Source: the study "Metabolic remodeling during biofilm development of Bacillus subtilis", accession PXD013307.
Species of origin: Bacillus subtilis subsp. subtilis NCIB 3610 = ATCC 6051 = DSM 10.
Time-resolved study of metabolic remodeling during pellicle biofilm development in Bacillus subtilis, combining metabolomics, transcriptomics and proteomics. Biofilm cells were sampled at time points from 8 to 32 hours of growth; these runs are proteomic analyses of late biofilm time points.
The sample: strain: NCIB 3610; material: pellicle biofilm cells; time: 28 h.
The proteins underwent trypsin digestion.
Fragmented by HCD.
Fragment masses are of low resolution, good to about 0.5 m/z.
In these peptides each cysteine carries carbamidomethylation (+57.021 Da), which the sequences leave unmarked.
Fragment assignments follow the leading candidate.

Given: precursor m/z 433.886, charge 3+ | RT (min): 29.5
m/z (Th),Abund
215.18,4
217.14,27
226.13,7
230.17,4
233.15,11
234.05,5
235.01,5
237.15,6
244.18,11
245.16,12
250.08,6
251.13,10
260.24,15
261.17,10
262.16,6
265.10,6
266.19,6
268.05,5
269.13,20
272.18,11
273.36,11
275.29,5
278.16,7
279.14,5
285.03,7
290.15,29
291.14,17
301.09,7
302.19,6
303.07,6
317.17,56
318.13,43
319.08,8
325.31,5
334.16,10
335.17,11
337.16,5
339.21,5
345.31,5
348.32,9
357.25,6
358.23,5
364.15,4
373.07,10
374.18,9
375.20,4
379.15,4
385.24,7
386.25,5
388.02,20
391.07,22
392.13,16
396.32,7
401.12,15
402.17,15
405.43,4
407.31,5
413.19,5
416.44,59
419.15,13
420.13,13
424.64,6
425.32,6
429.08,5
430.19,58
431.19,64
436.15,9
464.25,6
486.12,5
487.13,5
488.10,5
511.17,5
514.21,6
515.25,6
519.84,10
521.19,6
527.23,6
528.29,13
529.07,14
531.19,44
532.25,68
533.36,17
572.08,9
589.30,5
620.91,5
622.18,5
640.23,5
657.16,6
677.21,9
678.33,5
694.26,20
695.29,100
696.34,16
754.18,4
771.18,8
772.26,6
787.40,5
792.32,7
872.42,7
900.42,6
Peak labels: 217.14 a2; 245.16 b2; 251.13 y2-H2O; 269.13 y2; 373.07 b3; 416.44 y3; 528.29 y8++; 529.07 b4 or y4; 657.16 b5
Suggested sequence: DEQRQNIFLH
Probability: 90%
Elemental formula: C56H86N18O18
Calculated mass: 1298.6367 Da
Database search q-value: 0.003
Organism: Bacillus subtilis
Order not shown by the fragments: D1-E2, R4-Q5, N6-I7, L9-H10